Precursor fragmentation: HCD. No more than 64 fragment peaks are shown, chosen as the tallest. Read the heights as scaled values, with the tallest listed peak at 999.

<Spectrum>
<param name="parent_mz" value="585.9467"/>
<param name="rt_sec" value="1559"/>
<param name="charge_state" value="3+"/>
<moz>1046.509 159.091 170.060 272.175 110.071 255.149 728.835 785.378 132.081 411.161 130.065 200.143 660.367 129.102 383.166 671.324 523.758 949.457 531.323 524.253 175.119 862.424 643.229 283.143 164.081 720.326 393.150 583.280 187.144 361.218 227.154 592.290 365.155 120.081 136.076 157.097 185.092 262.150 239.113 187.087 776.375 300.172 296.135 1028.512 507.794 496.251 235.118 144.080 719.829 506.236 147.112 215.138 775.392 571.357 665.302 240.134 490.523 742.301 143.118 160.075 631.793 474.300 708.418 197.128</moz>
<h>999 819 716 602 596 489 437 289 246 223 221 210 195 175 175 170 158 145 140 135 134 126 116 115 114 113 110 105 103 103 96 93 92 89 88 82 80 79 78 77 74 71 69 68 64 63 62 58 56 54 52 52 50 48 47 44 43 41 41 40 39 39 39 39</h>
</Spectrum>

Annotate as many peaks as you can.
y10 = 1046.509, imm(W) = 159.091, a2 = 272.175, imm(H) = 110.071, y14^2 = 728.835, y15^2 = 785.378, internal N(deam)GTH = 411.161, y6 = 660.367, y13^2 = 671.324, y10^2 = 523.758, y9 = 949.457, y5 = 531.323, y1 = 175.119, y8 = 862.424, y14-NH3^2 = 720.326, y11-H2O^2 = 583.280, y3 = 361.218, y11^2 = 592.290, internal PS-CO = 157.097, internal PS = 185.092, y2 = 262.150, internal TH = 239.113, y15-H2O^2 = 776.375, b2 = 300.172, internal GTH = 296.135, internal HP = 235.118, y14-H2O^2 = 719.829, y7 = 775.392, y4 = 474.300

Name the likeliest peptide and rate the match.
* WLN(deam)GTHPSSDEGIVSR (near certain)

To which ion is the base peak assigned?
The ion y10 accounts for m/z 1046.509: the last 10 residues (PSSDEGIVSR), charge 1+.

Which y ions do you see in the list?
y1, y2, y3, y4, y5, y6, y7, y8, y9, y10, y11, y13, y14 and y15.

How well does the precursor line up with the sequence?
Calculated m/z 585.9481 implies an error of -2.3 ppm.

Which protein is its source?
Uromodulin (UMOD, P07911), residues 230 to 245.